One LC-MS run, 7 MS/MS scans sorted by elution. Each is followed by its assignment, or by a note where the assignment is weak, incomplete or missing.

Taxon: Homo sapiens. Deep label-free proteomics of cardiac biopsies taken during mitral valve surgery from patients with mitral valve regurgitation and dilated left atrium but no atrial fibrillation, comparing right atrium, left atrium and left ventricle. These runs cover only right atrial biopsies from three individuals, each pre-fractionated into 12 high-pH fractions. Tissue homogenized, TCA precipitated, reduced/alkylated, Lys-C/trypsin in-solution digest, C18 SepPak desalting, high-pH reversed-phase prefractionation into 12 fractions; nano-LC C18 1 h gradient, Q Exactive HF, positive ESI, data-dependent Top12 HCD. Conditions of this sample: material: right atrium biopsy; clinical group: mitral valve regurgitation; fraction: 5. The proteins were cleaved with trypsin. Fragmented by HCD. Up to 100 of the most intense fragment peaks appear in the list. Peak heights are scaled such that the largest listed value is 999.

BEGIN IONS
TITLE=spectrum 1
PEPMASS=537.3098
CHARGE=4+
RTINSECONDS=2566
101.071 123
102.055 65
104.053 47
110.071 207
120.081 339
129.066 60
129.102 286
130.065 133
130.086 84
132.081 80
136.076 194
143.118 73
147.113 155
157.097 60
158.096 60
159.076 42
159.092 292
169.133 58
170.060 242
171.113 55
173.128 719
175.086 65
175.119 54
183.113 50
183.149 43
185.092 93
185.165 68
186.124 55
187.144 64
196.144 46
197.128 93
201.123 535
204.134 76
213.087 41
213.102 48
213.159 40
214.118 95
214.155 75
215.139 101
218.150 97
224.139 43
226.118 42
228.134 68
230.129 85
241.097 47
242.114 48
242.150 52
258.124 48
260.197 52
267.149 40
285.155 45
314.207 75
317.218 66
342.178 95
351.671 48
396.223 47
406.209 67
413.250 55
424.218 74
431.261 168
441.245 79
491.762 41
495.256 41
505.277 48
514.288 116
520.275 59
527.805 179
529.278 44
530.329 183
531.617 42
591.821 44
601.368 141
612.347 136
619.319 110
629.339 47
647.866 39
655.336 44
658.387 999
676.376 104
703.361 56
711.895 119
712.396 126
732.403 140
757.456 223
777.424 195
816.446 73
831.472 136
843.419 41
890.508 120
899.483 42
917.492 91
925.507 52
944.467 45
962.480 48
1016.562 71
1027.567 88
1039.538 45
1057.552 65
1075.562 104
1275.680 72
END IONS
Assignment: TVLTGTKDTVTTGLVGAVNVAK via the M+1 peak (99%)
Matched peaks:
658.387  y7
173.128  a2
201.123  b2
129.102  y1-H2O
757.456  y8
530.329  y5
431.261  y4
147.113  y1
601.368  y6
218.150  y2
342.178  int(GAVN)
917.492  b9
130.086  y1-NH3
314.207  b3
816.446  b8
1275.680  b13
1016.562  b10
228.134  int(VGA)
317.218  y3
413.250  y4-H2O
183.113  b2-H2O
629.339  b13-H2O 2+
285.155  int(AVN)
899.483  b9-H2O

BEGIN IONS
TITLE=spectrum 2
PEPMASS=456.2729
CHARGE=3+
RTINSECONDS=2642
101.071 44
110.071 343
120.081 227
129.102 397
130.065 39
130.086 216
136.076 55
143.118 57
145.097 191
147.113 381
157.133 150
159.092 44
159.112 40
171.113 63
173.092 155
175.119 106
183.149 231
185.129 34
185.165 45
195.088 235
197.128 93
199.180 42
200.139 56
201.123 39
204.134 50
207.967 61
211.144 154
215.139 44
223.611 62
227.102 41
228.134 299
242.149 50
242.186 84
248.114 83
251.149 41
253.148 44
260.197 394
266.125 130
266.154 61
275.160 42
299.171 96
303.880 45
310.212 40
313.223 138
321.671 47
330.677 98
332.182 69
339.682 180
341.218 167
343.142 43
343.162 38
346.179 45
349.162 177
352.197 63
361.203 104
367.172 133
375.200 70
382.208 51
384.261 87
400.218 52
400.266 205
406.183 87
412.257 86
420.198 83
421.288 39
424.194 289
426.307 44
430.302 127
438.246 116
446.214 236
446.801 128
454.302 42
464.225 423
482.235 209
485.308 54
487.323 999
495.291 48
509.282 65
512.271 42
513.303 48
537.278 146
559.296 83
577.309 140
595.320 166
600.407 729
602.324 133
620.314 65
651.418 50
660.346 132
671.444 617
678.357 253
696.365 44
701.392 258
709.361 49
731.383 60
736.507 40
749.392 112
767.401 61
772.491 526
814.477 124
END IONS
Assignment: none found

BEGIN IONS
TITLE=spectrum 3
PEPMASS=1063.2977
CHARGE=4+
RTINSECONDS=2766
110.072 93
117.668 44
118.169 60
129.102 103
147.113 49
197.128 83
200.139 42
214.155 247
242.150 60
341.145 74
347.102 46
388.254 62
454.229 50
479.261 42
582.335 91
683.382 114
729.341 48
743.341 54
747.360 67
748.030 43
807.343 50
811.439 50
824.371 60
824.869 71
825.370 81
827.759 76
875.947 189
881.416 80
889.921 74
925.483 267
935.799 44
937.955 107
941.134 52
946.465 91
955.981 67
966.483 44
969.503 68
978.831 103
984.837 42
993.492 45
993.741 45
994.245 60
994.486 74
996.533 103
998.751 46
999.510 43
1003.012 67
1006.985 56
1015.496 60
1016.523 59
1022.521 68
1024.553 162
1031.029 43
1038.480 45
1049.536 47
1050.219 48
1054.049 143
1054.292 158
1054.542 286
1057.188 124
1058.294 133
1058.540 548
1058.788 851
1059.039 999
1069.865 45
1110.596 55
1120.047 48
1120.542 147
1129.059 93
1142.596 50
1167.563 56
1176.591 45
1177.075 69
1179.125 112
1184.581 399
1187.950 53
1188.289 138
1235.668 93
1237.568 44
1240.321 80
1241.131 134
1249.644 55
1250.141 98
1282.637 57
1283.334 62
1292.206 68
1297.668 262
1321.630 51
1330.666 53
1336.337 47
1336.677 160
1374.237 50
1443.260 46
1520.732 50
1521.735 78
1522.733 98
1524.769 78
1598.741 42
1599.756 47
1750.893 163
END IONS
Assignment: QIC[+57.0215]EGVHYLHQHYILHLDLKPENILC[+57.0215]VNQTGHQIK via the M+2 peak (99%)
Matched peaks:
1059.039  p-NH3 4+ 13C2
1058.788  p-NH3 4+ 13C
1058.540  p-NH3 4+
1184.581  y10
1054.542  y18 2+ 13C
925.483  y8
1297.668  y11
214.155  a2
875.947  y15 2+
1750.893  y15
1024.553  y9
1336.677  y33 3+ 13C
1120.542  b18-NH3 2+
1054.049  y18 2+
1188.289  y29 3+ 13C
1241.131  b20-NH3 2+
1058.294  p-H2O 4+
683.382  y6
1179.125  y20 2+
937.955  b15-NH3 2+
996.533  y17 2+
129.102  y1-H2O
1250.141  b20 2+ 13C
1129.059  b18 2+
110.072  H immonium
1235.668  y21 2+
946.465  b15 2+
582.335  y5
825.370  b13-NH3 2+ 13C
881.416  b14-NH3 2+
341.145  int(PEN)
889.921  b14 2+
824.869  b13-NH3 2+
1177.075  b19-NH3 2+
1292.206  y22 2+
388.254  y3
242.150  b2
824.371  b7
1167.563  y10-NH3
1249.644  b20 2+
1110.596  y19 2+
743.341  b12-NH3 2+
1187.950  y29 3+
454.229  int(PENI)
807.343  b7-NH3
811.439  y7
147.113  y1
1050.219  y26 3+
1120.047  b18-H2O 2+
1336.337  y33 3+
347.102  int(C[+57.0215]EG)
1176.591  b19-H2O 2+
1237.568  b10
479.261  int(LHLD)

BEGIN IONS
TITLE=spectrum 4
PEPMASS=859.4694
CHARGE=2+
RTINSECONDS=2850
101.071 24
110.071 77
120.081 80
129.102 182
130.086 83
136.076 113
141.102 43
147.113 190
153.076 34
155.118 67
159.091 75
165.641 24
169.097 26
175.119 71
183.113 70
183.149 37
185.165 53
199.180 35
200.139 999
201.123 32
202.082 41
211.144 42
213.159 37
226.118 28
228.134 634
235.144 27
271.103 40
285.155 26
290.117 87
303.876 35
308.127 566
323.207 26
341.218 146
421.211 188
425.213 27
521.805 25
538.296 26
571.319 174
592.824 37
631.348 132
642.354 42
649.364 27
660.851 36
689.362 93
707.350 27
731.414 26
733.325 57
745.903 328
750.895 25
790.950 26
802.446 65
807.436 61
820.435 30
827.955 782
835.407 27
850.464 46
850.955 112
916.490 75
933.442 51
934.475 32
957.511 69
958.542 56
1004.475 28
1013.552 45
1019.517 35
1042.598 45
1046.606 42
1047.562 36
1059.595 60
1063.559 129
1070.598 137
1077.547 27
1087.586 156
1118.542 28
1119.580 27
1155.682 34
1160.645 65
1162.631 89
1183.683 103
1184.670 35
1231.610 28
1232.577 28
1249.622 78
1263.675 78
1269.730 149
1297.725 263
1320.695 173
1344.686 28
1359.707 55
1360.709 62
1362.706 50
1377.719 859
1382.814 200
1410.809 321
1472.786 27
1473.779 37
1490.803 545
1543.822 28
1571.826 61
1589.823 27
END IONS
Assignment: no peptide assigned

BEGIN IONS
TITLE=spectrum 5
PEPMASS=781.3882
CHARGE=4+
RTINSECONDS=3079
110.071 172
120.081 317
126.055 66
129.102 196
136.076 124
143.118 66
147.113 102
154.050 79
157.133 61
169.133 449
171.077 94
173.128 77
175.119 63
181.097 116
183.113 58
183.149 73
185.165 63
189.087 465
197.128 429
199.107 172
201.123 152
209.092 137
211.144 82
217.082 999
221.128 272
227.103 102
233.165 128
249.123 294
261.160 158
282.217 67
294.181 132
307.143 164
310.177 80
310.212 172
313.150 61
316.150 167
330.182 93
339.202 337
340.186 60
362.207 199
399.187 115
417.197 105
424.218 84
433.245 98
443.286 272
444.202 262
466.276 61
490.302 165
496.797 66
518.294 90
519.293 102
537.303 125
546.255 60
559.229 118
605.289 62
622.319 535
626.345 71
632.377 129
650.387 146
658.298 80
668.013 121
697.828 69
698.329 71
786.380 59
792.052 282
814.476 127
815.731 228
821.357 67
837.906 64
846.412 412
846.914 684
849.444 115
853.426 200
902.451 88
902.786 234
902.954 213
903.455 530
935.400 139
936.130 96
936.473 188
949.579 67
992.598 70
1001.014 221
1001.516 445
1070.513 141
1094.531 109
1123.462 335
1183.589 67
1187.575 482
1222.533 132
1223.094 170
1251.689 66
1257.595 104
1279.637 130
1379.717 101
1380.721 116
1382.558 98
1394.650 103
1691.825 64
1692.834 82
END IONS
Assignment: SEVTFLAPVTRPDKVVC[+57.0215]VGMNYVDHC[+57.0215]K via the M+1 peak (99%)
Matched peaks:
217.082  b2
1187.575  y20 2+
189.087  a2
1123.462  y9
120.081  F immonium
792.052  y20 3+
444.202  y3
902.786  y23 3+ 13C
815.731  y21 3+
853.426  y22 3+
362.207  int(TFL)
129.102  y1-H2O
110.071  H immonium
1223.094  y21 2+
316.150  b3
307.143  y2
935.400  y7
1222.533  y10
1279.637  y22 2+
136.076  Y immonium
559.229  y4
399.187  b4-H2O
417.197  b4
147.113  y1
433.245  int(TFLA)
1382.558  y11
936.130  y24 3+
902.451  y23 3+
658.298  y5
821.357  y6
546.255  b5-H2O

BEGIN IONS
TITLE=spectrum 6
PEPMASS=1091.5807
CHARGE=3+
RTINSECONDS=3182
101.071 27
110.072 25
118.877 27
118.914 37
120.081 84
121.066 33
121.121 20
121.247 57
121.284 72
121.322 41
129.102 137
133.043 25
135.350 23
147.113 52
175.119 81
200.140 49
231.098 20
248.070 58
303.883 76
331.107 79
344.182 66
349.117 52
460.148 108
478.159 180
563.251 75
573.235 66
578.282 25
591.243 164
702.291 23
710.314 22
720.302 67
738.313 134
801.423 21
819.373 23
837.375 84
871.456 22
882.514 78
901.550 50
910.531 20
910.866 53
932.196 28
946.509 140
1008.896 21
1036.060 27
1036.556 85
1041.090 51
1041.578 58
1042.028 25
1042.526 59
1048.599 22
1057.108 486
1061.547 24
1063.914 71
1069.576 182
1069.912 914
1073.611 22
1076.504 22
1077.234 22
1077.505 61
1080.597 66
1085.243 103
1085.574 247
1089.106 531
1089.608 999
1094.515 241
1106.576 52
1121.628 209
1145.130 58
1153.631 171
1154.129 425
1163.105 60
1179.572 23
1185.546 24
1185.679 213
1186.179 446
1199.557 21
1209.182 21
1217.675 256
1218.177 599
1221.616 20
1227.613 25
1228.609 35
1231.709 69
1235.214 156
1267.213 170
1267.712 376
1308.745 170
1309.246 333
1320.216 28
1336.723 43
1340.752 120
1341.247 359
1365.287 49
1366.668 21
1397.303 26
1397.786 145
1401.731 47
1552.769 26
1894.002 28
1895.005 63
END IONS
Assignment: C[+57.0215]STELFVKEPPVLITRPLEDQLVM[+15.9949]VGQR via the M+2 peak (90%)
Matched peaks:
1089.608  y19 2+ 13C
1069.912  p-CH4SO 3+ 13C
1218.177  y21 2+ 13C
1089.106  y19 2+
1057.108  y19-CH4SO 2+
1186.179  y21-CH4SO 2+ 13C
1154.129  y20 2+ 13C
1267.712  y22 2+ 13C
1341.247  y23 2+ 13C
1309.246  y23-CH4SO 2+ 13C
1217.675  y21 2+
1085.574  p-NH3 3+ 13C
1094.515  b9
1185.679  y21-CH4SO 2+
1121.628  y20-CH4SO 2+
1069.576  p-CH4SO 3+
478.159  b4
1153.631  y20 2+
1267.213  y22 2+
1308.745  y23-CH4SO 2+
591.243  b5
1235.214  y22-CH4SO 2+
946.509  y8
738.313  b6
1340.752  y23 2+
460.148  b4-H2O
1085.243  p-NH3 3+
120.081  F immonium
837.375  b7
175.119  y1
331.107  b3-H2O
882.514  y8-CH4SO
563.251  a5
720.302  b6-H2O
344.182  int(TEL)
1080.597  y19-NH3 2+
573.235  b5-H2O
1077.505  b9-H2O 13C
1163.105  b20 2+
1145.130  y20-NH3 2+
248.070  b2
349.117  b3
1365.287  y24-CH4SO 2+
1336.723  y12-CH4SO
101.071  Q immonium
1397.303  y24 2+
133.043  a1
1061.547  y9
819.373  b7-H2O
710.314  a6
1076.504  b9-H2O
801.423  y7-NH3

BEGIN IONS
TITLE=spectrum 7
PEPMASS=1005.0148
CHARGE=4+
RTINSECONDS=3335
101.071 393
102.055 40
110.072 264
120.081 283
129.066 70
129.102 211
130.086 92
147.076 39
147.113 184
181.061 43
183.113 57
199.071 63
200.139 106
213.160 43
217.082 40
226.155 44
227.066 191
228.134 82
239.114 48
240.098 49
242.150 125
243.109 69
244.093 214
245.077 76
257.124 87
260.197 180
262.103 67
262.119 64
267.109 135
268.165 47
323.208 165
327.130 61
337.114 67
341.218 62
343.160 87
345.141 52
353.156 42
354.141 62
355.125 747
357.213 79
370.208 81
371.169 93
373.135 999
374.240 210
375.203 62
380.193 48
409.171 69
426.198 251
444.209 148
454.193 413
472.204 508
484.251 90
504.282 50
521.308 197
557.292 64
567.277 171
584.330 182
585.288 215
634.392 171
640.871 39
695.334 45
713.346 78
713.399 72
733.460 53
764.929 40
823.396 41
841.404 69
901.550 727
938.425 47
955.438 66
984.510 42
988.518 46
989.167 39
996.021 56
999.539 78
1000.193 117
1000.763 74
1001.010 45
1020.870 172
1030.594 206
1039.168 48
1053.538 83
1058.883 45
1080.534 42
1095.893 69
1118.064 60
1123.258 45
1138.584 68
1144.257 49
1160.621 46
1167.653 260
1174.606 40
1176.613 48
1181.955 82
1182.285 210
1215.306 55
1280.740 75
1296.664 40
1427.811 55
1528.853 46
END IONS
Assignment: EDQVLQQNPPKFDKIEDM[+15.9949]AMLTFLHEPAVLFNLK via the M+2 peak (50%); or EDQVLQQNPPKFDKIEDMAM[+15.9949]LTFLHEPAVLFNLK via the M+2 peak (45%)
The peaks do not settle the modification site.
Matched peaks for the first candidate:
373.135  b3
355.125  b3-H2O
901.550  y8
472.204  b4
454.193  b4-H2O
101.071  Q immonium
120.081  F immonium
110.072  H immonium
1167.653  y10
585.288  b5
244.093  int(DQ)
129.102  y1-H2O
374.240  y3
1182.285  y30 3+ 13C
1030.594  y9
521.308  y4
227.066  b2-H2O
147.113  y1
584.330  y10 2+
260.197  y2
1020.870  y26 3+
567.277  b5-H2O
634.392  y5
323.208  int(PPK)
444.209  a4
267.109  int(HE)
242.150  int(LQ)
200.139  int(QV-CO)
371.169  int(QQN)
130.086  y1-NH3
484.251  int(LQQN)
257.124  int(QQ)
343.160  int(DQV)
1053.538  y18 2+
1181.955  y30 3+
228.134  int(QV)
370.208  int(LQQ)
357.213  y3-NH3
713.346  b6
245.077  b2
1280.740  y11
713.399  int(PPKFDK)
841.404  b7
243.109  int(QN)
262.119  int(FN)
557.292  a5
375.203  int(LFN)
341.218  int(QVL)
1118.064  y19 2+
996.021  y17 2+
1427.811  y12
733.460  y6
345.141  a3
504.282  y4-NH3
1144.257  y29 3+
380.193  int(LHE)
239.114  int(HE-CO)
268.165  int(PAV)
938.425  b8-NH3
988.518  y25 3+
1528.853  y13
695.334  b6-H2O
1058.883  y27 3+
226.155  int(PK)
213.160  int(VL)
823.396  b7-H2O
764.929  y13 2+
102.055  a1
217.082  a2
1174.606  y20 2+
640.871  y11 2+